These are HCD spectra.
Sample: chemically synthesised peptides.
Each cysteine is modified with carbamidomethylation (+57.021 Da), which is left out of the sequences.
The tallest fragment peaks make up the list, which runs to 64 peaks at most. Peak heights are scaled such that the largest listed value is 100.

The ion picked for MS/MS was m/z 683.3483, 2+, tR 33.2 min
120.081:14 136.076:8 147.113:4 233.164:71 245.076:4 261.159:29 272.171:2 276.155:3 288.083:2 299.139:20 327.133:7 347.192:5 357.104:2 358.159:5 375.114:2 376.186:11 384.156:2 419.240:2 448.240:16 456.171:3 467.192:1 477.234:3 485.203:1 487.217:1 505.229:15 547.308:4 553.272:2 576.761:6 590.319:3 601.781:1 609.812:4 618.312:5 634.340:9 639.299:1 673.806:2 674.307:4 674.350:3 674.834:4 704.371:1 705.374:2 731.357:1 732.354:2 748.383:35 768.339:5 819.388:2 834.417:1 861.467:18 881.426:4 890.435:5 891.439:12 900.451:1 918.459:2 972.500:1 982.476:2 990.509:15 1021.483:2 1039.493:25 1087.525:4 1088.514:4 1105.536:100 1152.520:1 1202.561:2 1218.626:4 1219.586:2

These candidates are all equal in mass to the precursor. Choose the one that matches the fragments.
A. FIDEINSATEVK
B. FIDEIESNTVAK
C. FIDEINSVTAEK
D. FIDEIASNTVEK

C fits best.

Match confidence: 0.99
Explained peaks: 120.08: immonium F | 147.11: y1 | 233.16: a2 | 245.08: int. DE | 261.16: b2 | 276.16: y2 | 347.19: y3 | 358.16: int. IDE | 376.19: b3 | 448.24: y4 | 477.23: a4 | 487.22: b4-H2O | 505.23: b4 | 547.31: y5 | 553.27: y10(2+) | 590.32: a5 | 609.81: y11(2+) | 618.31: b5 | 634.34: y6 | 674.83: prec-NH3(2+) | 731.36: y7-NH3 | 732.35: b6 | 748.38: y7 | 819.39: b7 | 861.47: y8 | 900.45: b8-H2O | 918.46: b8 | 972.50: y9-H2O | 990.51: y9 | 1087.53: y10-H2O | 1088.51: y10-NH3 | 1105.54: y10 | 1202.56: b11-NH3 | 1218.63: y11 | 1219.59: b11
Probable co-eluting peptide: DGDSVGEEGVFPR, charge 2, m/z 682.31; its peaks: 272.17: y2 | 288.08: b3 | 375.11: b4 | 419.24: y3 | 704.37: y6 | 890.44: y8